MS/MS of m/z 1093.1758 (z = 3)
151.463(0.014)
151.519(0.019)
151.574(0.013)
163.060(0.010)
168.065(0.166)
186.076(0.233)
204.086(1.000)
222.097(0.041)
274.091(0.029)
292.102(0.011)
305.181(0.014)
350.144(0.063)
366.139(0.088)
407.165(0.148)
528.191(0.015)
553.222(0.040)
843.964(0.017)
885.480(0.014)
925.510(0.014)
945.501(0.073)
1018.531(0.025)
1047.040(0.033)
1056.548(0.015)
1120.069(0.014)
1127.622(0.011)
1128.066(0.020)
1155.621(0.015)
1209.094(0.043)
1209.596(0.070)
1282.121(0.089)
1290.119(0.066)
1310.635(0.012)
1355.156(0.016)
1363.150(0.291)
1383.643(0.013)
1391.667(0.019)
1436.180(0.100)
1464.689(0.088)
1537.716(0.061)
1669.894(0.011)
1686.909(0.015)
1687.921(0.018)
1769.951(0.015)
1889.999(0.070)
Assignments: 305.181: y3 | 925.510: b9 | 1056.548: b10 | 1155.621: b11 | 1127.622: a11 | 168.065: oxonium HexNAc-2H2O | 186.076: oxonium HexNAc-H2O | 204.086: oxonium HexNAc | 366.139: oxonium HexHexNAc | 528.191: oxonium Hex2HexNAc | 843.964: Y0²⁺ | 945.501: Y1²⁺ | 1018.531: Y1+Fuc²⁺ | 1047.040: Y2²⁺ | 1120.069: Y2+Fuc²⁺ | 1128.066: Y3²⁺ | 1209.094: Y4²⁺ | 1290.119: Y5²⁺ | 1686.909: Y0 | 1889.999: Y1 | 1209.596: Y4²⁺ iso1 | 1687.921: Y0 iso1
Best hit: VTVRPGESVMVNISAK with an N-glycan of about 1591 Da, composition not settled (probable, 90%)

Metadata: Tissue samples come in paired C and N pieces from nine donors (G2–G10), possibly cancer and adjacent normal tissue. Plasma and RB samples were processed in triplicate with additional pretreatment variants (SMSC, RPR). For digestion, trypsin was used. The experiment used HCD for fragmentation.